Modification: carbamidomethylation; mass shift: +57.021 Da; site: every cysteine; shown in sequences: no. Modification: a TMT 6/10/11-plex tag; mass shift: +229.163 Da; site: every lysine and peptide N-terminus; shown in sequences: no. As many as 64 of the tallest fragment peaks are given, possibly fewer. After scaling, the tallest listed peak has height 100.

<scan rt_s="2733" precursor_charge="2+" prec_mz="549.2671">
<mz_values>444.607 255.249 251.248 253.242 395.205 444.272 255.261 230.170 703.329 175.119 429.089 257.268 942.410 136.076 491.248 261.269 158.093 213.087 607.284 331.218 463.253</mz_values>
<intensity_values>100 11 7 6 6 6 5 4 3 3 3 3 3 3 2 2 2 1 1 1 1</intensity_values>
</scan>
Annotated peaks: {"y1 +R": 175.119, "y3 +YG": 395.205, "y5 +PD": 607.284, "b1 +T": 331.218, "b2 +C": 491.248, "b4 +PD": 703.329, "y1-NH3": 158.093, "a2": 463.253, "immonium Y": 136.076, "cleaved tag": 230.170}
Best hit: TCPDYGR
Confidence: high
Not ruled out: -
Elemental formula: C43[13C]4H73N12[15N]O15S
Mass error: +2.0 ppm
Intensity explained: 15%
Bond coverage: 4 of 6
Residues whose order the peaks leave open: P3-D4, Y5-G6

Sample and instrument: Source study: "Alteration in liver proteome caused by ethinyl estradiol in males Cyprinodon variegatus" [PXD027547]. The sample was taken from Cyprinodon variegatus. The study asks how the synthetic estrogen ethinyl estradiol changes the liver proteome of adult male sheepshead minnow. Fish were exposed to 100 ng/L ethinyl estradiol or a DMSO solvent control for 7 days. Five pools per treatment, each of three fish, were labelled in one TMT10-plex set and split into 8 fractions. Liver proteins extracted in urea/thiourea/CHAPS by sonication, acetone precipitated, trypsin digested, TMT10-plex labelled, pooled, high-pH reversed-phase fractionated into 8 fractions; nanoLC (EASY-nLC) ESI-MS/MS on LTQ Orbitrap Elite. Conditions of this sample: run type: fraction series; material: liver; sex: male; TMT mix: 5 ethinyl estradiol 100 ng/L pools and 5 solvent control (DMSO) pools; time: 7 days exposure. Proteolysis: trypsin. Note that the instrument was LTQ Orbitrap Elite.